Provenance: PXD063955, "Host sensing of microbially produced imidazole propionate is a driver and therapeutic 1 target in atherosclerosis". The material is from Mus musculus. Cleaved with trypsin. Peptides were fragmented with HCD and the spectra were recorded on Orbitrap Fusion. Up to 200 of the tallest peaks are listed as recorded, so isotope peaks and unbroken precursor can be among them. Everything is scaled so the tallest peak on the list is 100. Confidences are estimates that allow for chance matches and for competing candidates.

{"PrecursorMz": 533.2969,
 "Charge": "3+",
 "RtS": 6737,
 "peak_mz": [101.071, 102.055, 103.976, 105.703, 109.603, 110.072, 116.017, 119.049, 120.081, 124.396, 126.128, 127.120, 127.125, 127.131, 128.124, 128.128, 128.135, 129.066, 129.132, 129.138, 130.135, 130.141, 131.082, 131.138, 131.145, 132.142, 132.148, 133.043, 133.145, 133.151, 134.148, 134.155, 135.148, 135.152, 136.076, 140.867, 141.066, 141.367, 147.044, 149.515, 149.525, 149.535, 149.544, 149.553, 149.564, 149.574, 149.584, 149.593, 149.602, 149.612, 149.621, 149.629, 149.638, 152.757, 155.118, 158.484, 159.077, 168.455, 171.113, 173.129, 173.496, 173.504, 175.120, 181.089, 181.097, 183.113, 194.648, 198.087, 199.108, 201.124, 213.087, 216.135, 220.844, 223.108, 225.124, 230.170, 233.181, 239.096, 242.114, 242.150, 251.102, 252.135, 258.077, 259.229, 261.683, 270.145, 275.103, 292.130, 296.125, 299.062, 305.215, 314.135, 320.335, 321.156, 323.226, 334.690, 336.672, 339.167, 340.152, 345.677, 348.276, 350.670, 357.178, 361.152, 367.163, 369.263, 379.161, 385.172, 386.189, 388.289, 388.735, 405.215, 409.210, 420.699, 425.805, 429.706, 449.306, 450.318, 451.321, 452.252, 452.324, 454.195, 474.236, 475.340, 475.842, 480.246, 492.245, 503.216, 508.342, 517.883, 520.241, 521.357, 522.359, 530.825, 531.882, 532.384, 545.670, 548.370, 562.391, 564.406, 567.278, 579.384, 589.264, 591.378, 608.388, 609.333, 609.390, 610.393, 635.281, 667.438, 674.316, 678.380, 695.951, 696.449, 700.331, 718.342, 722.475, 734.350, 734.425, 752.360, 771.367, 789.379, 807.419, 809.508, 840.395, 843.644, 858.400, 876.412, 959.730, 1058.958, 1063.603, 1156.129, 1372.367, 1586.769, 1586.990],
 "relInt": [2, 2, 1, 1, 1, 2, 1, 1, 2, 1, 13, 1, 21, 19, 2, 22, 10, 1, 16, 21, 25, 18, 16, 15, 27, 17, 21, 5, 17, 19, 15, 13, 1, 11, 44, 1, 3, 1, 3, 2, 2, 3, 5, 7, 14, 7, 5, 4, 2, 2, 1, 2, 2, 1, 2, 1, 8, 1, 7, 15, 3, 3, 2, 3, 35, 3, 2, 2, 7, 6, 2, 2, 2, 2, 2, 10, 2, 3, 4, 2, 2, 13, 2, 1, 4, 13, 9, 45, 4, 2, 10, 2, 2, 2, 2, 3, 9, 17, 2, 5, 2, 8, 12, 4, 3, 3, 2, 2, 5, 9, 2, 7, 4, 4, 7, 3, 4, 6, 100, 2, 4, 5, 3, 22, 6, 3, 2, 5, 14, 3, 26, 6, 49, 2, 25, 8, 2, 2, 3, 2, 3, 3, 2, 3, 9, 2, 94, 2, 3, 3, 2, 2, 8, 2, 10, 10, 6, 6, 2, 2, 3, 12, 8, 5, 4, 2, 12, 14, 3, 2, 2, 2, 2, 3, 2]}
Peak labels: y1 +K(tmtpro) = 451.321; y2 +A = 522.359; y2++ = 261.683; y3 +S = 609.390; y4 +I = 722.475; y5 +S = 809.508; b2 +YQ = 292.130; b3 +L = 405.215; b4 +D = 520.241; b6 +PT = 718.342; b7 +A = 789.379; b8 +S = 876.412; y3-H2O = 591.378; y8-H2O++ = 530.825; b2-NH3 = 275.103; b4-NH3 = 503.216; b6-H2O = 700.331; b7-H2O = 771.367; b8-H2O = 858.400; a4 = 492.245; internal-AS-CO = 131.082; internal-AS-H2O = 141.066; internal-AS = 159.077; internal-PT-CO = 171.113; internal-SI-CO = 173.129; internal-PT-H2O = 181.097; internal-SI-H2O = 183.113; internal-PT = 199.108; internal-SI = 201.124; internal-DP = 213.087; internal-QL = 242.150; internal-PTA-H2O = 252.135; internal-PTA = 270.145; internal-DPT-H2O = 296.125; internal-DPT = 314.135; internal-QLD = 357.178; internal-DPTA = 385.172; immonium Q = 101.071; immonium Y = 136.076; intact tag = 305.215; reporter ion = 126.128; reporter ion = 127.120; reporter ion = 127.125; reporter ion = 127.131; reporter ion = 128.124; reporter ion = 128.128; reporter ion = 128.135; reporter ion = 129.132; reporter ion = 129.138; reporter ion = 130.135; reporter ion = 130.141; reporter ion = 131.138; reporter ion = 131.145; reporter ion = 132.142; reporter ion = 132.148; reporter ion = 133.145; reporter ion = 133.151; reporter ion = 134.148; reporter ion = 134.155; reporter ion = 135.148; reporter ion = 135.152; y1 13C = 452.324; y3 13C = 610.393
Hits: {"YQLDPTASISAK(tmtpro)": "99%"}
Molecular formula: C65[13C]7H117N15[15N]2O23
Theoretical neutral mass: 1596.8684 Da
Backbone bonds with an ion: 9 of 11
Precursor neutral mass: 1596.869 Da
Stretches of unproven order: Y1-Q2, P5-T6